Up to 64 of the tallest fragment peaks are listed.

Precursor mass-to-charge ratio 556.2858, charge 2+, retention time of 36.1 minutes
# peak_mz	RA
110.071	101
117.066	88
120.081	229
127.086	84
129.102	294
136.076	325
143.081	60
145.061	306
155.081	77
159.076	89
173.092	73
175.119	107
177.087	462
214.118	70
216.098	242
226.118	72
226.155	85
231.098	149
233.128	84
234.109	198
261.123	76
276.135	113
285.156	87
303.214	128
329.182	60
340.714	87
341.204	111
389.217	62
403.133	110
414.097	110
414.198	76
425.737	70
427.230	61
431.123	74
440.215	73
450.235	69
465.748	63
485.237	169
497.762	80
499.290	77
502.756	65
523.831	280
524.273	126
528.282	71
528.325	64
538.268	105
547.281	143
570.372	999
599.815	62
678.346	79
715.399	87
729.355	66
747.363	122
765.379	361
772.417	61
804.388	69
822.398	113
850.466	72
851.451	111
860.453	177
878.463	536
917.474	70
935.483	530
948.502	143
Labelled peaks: 117.066 = internal GS-CO | 136.076 = immonium Y | 145.061 = internal GS | 159.076 = y2-H2O | 177.087 = y2 | 216.098 = y3-H2O | 226.155 = internal PK | 233.128 = a2 | 234.109 = y3 | 261.123 = b2 | 329.182 = y4-H2O | 389.217 = b3 | 465.748 = y10-H2O^2 | 502.756 = b10-H2O^2 | 547.281 = precursor-H2O^2 | 678.346 = b6 | 747.363 = b7-H2O | 765.379 = b7 | 850.466 = a8 | 851.451 = y9 | 860.453 = b8-H2O | 878.463 = b8 | 917.474 = b9-H2O | 935.483 = b9 | 948.502 = y10
Best candidate: YPKTSTSLGSA (firm)
Modifications: none
Monoisotopic mass: 1110.5557 Da
Explained intensity: 48%
Bonds covered: 7 of 10
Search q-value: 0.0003
Taxon: Homo sapiens
Observed mass: 1110.557 Da
Order not fixed by the main ion series: T4-T6, S10-A11

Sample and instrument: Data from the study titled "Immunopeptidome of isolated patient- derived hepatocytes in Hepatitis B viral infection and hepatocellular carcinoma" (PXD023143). The material is from Homo sapiens. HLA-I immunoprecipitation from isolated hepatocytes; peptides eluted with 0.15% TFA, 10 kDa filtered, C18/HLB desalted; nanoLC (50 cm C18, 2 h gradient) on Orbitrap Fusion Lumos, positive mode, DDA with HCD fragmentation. Sample conditions: extract: HLA-I bound peptides (immunoprecipitation). Digestion protocol: none (no protease). Acquisition: HCD on Orbitrap Fusion Lumos.